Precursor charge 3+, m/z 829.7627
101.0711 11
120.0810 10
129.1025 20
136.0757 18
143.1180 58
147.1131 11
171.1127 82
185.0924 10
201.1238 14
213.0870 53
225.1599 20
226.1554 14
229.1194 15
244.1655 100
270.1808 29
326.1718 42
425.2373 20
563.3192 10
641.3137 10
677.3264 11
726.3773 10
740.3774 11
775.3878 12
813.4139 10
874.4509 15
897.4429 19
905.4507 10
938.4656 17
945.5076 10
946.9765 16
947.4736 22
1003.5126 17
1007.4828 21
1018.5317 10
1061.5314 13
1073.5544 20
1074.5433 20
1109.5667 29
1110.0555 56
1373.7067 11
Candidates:
#1 GIVPDIVTDQTSAHDLVYGYVPK (90%)
Formula: C113H175N27O36
Precursor error: -1.2 ppm
Share of listed intensity explained: 73%
Bonds covered: 10 of 22
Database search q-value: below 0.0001
Peak labels:
- imm Q, 101.0711
- y1-H2O, 129.1025
- imm Y, 136.0757
- a2, 143.1180
- y1, 147.1131
- b2, 171.1127
- int. PD-CO, 185.0924
- int. VT, 201.1238
- int. PD, 213.0870
- y2-H2O, 226.1554
- int. DI, 229.1194
- y2, 244.1655
- b3, 270.1808
- int. PDI, 326.1718
- int. IVPD, 425.2373
- y5, 563.3192
- int. PDIVTD, 641.3137
- y6, 726.3773
- b15 2+, 775.3878
- y16 2+, 897.4429
- y17-NH3 2+, 938.4656
- y17 2+, 946.9765
- y17 2+ M+1, 947.4736
- y18 2+, 1003.5126
- y20 2+, 1109.5667

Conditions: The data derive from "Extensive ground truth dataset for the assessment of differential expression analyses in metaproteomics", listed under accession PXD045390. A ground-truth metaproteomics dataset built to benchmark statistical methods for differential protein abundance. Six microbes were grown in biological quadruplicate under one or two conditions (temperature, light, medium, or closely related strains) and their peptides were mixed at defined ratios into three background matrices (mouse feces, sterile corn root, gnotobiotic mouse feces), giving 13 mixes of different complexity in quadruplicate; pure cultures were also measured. FASP (pure cultures, matrix 1) or S-Trap (matrices 2, 3) lysis and tryptic digestion, C18 desalting; peptides mixed at defined ratios; 1 µg on 75 cm C18 nanoLC, 140 min gradient, Orbitrap Exploris 480 DDA top15. Digestion protease: trypsin. Fragmentation by HCD; spectra measured on Orbitrap Exploris 480.